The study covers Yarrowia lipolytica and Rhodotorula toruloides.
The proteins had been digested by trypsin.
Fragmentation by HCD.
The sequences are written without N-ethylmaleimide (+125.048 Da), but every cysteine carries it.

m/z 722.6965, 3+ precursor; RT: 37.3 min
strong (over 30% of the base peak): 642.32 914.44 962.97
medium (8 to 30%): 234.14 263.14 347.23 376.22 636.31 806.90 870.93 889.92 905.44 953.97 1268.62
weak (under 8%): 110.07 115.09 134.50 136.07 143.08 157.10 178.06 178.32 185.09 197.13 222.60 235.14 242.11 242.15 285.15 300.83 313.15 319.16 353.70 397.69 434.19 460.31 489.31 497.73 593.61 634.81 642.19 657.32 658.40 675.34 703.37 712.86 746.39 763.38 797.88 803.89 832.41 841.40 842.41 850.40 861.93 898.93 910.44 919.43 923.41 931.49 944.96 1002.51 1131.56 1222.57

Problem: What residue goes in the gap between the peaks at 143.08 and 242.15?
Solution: The gap equals 99.07 and corresponds to valine (V), which has a residue mass of 99.07.

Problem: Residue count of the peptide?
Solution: Residue count: 22.

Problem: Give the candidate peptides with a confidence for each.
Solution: AAVPSGASTGVHEAVELRDGDK (prob. 0.99)

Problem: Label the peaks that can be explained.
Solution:
319.16 → y(3)
434.19 → y(4)
703.37 → y(6)
832.41 → y(7)
931.49 → y(8)
1002.51 → y(9)
1131.56 → y(10)
1268.62 → y(11)
634.81 → y(11)++
712.86 → y(13)++
763.38 → y(14)++
806.90 → y(15)++
842.41 → y(16)++
870.93 → y(17)++
914.44 → y(18)++
962.97 → y(19)++
642.32 → y(19)+++
143.08 → b(2)
242.15 → b(3)
675.34 → y(12)-H2O++
861.93 → y(17)-H2O++
905.44 → y(18)-H2O++
953.97 → y(19)-H2O++
115.09 → a(2)
157.10 → internal-GV
185.09 → internal-PS
197.13 → internal-VP
242.11 → internal-PSG
313.15 → internal-PSGA
110.07 → imm. H